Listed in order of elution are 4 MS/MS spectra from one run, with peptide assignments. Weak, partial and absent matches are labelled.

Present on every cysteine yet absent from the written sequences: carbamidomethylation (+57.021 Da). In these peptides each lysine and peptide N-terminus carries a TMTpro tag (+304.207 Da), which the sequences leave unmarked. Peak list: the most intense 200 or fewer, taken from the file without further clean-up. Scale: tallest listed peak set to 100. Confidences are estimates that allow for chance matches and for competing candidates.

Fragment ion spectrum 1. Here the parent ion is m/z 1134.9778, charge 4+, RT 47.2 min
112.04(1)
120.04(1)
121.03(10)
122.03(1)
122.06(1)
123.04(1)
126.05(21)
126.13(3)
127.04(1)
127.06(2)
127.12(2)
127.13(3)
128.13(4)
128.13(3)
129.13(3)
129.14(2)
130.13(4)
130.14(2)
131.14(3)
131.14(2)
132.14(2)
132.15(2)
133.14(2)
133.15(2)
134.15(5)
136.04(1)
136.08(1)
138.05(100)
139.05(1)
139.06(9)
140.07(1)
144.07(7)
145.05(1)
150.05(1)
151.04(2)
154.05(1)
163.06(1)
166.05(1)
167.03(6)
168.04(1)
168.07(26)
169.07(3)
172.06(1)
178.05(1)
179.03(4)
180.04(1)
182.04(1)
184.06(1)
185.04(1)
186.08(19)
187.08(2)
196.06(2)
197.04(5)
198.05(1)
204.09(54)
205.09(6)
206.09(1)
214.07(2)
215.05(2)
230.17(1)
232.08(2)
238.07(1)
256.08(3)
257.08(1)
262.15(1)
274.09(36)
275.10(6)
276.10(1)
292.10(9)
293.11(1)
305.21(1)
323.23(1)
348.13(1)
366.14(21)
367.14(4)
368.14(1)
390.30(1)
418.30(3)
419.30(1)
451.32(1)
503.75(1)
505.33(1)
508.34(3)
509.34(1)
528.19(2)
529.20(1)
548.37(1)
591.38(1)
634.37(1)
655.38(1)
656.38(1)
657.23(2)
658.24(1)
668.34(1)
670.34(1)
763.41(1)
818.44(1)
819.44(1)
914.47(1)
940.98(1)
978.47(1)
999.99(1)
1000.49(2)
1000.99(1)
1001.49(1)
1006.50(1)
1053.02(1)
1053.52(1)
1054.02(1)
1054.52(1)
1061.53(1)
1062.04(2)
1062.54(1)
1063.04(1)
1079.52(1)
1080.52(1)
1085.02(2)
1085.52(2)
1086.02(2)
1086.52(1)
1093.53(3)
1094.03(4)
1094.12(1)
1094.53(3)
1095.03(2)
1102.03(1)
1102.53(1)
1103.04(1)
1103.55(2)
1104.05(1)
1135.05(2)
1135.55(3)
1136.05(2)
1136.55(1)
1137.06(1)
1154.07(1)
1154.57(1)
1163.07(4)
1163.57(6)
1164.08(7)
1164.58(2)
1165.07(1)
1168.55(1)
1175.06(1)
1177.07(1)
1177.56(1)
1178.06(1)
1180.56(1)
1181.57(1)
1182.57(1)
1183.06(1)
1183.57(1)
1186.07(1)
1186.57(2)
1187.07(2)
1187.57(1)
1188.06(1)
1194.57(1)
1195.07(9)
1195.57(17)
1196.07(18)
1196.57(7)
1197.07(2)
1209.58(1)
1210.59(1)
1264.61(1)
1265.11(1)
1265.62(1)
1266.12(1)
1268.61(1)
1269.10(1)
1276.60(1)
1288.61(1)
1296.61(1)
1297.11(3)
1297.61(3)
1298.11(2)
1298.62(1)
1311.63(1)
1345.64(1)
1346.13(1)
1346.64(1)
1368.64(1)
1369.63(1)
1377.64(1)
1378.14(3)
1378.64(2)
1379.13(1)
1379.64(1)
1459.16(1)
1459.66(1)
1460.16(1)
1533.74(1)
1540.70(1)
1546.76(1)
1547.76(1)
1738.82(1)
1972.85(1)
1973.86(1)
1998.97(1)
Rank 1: ISEENETTCYM(+15.99)GK carrying about 2351 Da of N-glycan of unsettled composition
Confidence in the match: 90%
Fragment ions: 126.13 (tag reporter); 127.12 (tag reporter); 127.13 (tag reporter); 128.13 (tag reporter); 128.13 (tag reporter); 129.13 (tag reporter); 129.14 (tag reporter); 130.13 (tag reporter); 130.14 (tag reporter); 131.14 (tag reporter); 131.14 (tag reporter); 132.14 (tag reporter); 132.15 (tag reporter); 133.14 (tag reporter); 133.15 (tag reporter); 134.15 (tag reporter); 138.05 (oxonium HexNAc fragment); 139.06 (oxonium HexNAc fragment isotope); 144.07 (oxonium HexNAc fragment); 168.07 (oxonium HexNAc-2H2O); 169.07 (oxonium HexNAc-2H2O isotope); 186.08 (oxonium HexNAc-H2O); 187.08 (oxonium HexNAc-H2O isotope); 204.09 (oxonium HexNAc); 205.09 (oxonium HexNAc isotope); 206.09 (oxonium HexNAc 2nd isotope); 305.21 (whole tag); 366.14 (oxonium HexHexNAc); 367.14 (oxonium HexHexNAc isotope); 368.14 (oxonium HexHexNAc 2nd isotope); 418.30 (b1); 419.30 (b1 isotope); 451.32 (y1); 508.34 (y2); 509.34 (y2 isotope); 528.19 (oxonium Hex2HexNAc); 529.20 (oxonium Hex2HexNAc isotope); 591.38 (y3-64); 655.38 (y3); 656.38 (y3 isotope); 763.41 (b4); 818.44 (y4); 819.44 (y4 isotope); 914.47 (y5-64); 1093.53 (Y0(2+)); 1094.03 (Y0(2+) isotope); 1094.53 (Y0(2+) 2nd isotope); 1095.03 (Y0(2+) 3rd isotope); 1195.07 (Y1(2+)); 1195.57 (Y1(2+) isotope); 1196.07 (Y1(2+) 2nd isotope); 1196.57 (Y1(2+) 3rd isotope); 1296.61 (Y2(2+)); 1297.11 (Y2(2+) isotope); 1297.61 (Y2(2+) 2nd isotope); 1298.11 (Y2(2+) 3rd isotope)

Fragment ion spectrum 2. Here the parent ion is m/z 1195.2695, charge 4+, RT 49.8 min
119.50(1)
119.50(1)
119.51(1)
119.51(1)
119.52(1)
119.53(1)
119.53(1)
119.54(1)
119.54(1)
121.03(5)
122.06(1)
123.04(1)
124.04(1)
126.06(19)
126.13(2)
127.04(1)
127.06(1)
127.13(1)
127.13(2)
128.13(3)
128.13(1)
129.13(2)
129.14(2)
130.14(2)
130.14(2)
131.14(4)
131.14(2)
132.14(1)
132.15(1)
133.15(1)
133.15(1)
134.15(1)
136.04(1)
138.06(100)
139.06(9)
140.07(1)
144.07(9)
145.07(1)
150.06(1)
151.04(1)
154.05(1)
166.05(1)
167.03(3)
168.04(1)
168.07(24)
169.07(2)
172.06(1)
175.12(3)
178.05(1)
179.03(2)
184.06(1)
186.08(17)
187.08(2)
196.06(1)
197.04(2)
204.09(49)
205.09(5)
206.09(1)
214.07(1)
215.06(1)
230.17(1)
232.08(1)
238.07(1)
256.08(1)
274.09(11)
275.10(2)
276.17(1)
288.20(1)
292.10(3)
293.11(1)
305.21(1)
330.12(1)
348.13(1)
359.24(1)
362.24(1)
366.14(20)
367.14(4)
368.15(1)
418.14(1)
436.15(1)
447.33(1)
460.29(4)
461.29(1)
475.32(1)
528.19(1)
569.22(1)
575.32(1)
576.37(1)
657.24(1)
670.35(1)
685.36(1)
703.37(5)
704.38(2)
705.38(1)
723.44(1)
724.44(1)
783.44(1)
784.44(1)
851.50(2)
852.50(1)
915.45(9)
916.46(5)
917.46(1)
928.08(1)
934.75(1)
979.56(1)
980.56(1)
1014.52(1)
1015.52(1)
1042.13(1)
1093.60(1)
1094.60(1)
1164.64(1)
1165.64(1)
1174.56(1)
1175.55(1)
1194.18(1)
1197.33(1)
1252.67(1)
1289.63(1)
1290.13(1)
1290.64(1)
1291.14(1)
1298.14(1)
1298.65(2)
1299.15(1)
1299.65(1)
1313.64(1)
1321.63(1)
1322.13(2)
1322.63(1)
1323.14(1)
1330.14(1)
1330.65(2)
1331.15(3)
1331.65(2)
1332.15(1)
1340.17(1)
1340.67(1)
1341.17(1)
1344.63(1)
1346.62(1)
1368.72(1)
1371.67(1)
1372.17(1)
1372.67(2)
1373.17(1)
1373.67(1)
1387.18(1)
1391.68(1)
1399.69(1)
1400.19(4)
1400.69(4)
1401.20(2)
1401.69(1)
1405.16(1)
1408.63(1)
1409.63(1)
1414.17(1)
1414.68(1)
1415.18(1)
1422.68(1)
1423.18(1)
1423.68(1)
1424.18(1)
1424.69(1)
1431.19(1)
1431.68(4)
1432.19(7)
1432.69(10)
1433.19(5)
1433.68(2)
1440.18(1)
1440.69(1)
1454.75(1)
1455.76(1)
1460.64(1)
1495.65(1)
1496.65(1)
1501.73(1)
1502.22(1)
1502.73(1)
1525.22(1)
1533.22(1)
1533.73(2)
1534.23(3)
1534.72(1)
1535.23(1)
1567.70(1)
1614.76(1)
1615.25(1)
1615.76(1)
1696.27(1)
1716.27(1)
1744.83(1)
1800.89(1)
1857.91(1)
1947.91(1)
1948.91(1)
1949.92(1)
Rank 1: unknown

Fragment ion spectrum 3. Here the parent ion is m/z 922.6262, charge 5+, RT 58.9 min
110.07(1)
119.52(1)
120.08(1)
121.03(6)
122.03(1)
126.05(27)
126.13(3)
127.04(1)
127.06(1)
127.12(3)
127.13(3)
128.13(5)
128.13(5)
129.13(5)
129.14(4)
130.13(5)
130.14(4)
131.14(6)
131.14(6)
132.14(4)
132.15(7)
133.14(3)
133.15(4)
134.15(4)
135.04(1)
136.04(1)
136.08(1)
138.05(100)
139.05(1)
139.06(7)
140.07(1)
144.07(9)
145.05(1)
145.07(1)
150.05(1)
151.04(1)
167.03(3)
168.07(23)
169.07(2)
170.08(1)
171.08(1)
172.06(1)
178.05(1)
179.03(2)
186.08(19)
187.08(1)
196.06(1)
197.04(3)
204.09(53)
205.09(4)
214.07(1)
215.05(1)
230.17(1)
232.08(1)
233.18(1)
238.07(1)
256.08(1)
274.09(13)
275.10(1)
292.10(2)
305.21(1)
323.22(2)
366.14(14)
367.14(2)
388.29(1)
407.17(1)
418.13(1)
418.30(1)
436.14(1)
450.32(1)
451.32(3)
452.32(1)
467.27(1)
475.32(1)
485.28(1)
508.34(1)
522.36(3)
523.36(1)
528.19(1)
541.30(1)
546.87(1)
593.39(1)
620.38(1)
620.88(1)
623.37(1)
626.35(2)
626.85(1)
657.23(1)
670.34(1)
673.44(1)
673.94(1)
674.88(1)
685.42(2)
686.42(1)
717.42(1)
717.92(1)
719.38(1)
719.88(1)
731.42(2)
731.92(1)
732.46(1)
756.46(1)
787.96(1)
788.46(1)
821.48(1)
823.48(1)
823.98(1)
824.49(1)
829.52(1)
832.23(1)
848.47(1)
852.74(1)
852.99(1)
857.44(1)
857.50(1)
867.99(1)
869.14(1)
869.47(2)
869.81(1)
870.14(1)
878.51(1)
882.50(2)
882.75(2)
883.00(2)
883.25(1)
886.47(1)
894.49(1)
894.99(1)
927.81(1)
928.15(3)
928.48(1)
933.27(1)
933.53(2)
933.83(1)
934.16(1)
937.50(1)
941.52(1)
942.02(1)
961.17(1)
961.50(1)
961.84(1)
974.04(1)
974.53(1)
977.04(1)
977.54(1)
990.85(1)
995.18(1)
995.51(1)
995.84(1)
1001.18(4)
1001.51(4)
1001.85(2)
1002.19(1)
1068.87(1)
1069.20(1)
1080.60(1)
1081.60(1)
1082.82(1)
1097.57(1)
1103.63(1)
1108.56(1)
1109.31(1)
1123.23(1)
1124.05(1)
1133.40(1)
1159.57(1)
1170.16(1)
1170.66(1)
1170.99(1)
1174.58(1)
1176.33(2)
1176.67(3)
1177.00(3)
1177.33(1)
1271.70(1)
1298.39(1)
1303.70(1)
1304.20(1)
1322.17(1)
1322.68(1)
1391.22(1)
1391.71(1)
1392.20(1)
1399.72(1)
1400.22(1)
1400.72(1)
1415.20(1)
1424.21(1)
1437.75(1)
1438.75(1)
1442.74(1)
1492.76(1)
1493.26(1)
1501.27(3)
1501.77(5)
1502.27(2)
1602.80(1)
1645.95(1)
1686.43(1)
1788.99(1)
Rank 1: unknown

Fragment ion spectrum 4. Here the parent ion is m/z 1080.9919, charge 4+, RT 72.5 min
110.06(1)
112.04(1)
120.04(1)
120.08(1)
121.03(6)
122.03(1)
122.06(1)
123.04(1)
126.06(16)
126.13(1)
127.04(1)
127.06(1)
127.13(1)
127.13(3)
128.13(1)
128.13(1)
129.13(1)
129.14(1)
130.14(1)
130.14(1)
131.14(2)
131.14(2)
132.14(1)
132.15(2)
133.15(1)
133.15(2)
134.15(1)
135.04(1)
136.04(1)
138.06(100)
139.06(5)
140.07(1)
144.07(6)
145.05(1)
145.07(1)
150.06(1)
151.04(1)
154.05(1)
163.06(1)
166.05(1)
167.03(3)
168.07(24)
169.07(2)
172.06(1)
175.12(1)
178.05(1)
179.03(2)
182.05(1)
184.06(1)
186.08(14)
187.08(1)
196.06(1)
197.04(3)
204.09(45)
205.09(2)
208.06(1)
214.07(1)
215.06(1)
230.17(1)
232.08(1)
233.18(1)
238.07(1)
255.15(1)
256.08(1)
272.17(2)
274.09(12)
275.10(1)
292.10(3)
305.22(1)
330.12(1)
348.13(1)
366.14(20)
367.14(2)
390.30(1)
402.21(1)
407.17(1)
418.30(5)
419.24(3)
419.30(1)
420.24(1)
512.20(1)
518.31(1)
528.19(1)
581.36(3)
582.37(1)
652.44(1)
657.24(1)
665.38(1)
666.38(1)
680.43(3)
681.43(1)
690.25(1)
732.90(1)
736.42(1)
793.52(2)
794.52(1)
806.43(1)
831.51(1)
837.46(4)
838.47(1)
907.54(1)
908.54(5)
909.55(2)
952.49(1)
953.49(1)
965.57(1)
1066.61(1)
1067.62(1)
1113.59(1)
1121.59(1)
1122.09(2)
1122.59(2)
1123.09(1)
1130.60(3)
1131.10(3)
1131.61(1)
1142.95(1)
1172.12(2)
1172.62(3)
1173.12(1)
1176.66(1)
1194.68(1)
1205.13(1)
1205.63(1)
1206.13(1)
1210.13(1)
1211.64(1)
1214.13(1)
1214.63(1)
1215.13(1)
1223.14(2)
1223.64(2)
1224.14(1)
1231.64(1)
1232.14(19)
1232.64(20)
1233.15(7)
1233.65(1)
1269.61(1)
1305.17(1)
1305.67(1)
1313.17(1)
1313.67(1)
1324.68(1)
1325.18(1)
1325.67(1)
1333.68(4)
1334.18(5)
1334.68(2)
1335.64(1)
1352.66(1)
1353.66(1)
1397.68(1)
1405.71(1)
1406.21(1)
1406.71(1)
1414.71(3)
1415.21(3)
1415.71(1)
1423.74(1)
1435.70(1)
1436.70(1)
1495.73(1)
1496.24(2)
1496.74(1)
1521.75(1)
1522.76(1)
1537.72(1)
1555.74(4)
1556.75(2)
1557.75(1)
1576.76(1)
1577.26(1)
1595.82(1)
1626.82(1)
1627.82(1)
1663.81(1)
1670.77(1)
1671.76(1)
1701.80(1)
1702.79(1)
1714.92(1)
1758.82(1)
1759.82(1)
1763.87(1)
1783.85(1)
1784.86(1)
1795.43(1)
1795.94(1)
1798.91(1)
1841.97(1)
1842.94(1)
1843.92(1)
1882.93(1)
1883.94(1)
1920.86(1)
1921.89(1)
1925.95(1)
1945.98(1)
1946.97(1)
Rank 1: IYVLDGTQNDTAFVFPR plus an N-glycan near 2061 Da; its composition is open
Confidence in the match: 90%
Fragment ions: 126.13 (tag reporter); 127.13 (tag reporter); 127.13 (tag reporter); 128.13 (tag reporter); 128.13 (tag reporter); 129.13 (tag reporter); 129.14 (tag reporter); 130.14 (tag reporter); 130.14 (tag reporter); 131.14 (tag reporter); 131.14 (tag reporter); 132.14 (tag reporter); 132.15 (tag reporter); 133.15 (tag reporter); 133.15 (tag reporter); 134.15 (tag reporter); 138.06 (oxonium HexNAc fragment); 139.06 (oxonium HexNAc fragment isotope); 144.07 (oxonium HexNAc fragment); 145.07 (oxonium HexNAc fragment isotope); 168.07 (oxonium HexNAc-2H2O); 169.07 (oxonium HexNAc-2H2O isotope); 175.12 (y1); 186.08 (oxonium HexNAc-H2O); 187.08 (oxonium HexNAc-H2O isotope); 204.09 (oxonium HexNAc); 205.09 (oxonium HexNAc isotope); 272.17 (y2); 305.22 (whole tag); 366.14 (oxonium HexHexNAc); 367.14 (oxonium HexHexNAc isotope); 390.30 (a1); 418.30 (b1); 419.24 (y3); 419.30 (b1 isotope); 420.24 (y3 isotope); 518.31 (y4); 528.19 (oxonium Hex2HexNAc); 581.36 (b2); 582.37 (b2 isotope); 665.38 (y5); 666.38 (y5 isotope); 680.43 (b3); 681.43 (b3 isotope); 793.52 (b4); 794.52 (b4 isotope); 837.46 (y7); 838.47 (y7 isotope); 908.54 (b5); 909.55 (b5 isotope); 1130.60 (Y0(2+)); 1131.10 (Y0(2+) isotope); 1131.61 (Y0(2+) 2nd isotope); 1232.14 (Y1(2+)); 1232.64 (Y1(2+) isotope); 1233.15 (Y1(2+) 2nd isotope); 1233.65 (Y1(2+) 3rd isotope); 1333.68 (Y2(2+)); 1334.18 (Y2(2+) isotope); 1334.68 (Y2(2+) 2nd isotope); 1414.71 (Y3(2+)); 1415.21 (Y3(2+) isotope); 1415.71 (Y3(2+) 2nd isotope); 1495.73 (Y4(2+)); 1496.24 (Y4(2+) isotope); 1496.74 (Y4(2+) 2nd isotope)

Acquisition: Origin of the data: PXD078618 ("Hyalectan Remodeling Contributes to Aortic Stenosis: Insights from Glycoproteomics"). The biological source of the sample is Homo sapiens. Experimental condition: material: aortic valve leaflet; extract: guanidine HCl extract, glycopeptide enriched (HILIC-Z); multiplexed groups: control valve, noncalcified and calcified regions of diseased valve, pooled reference. The digest was prepared with trypsin. Acquisition details: instrument Orbitrap Ascend, fragmentation HCD.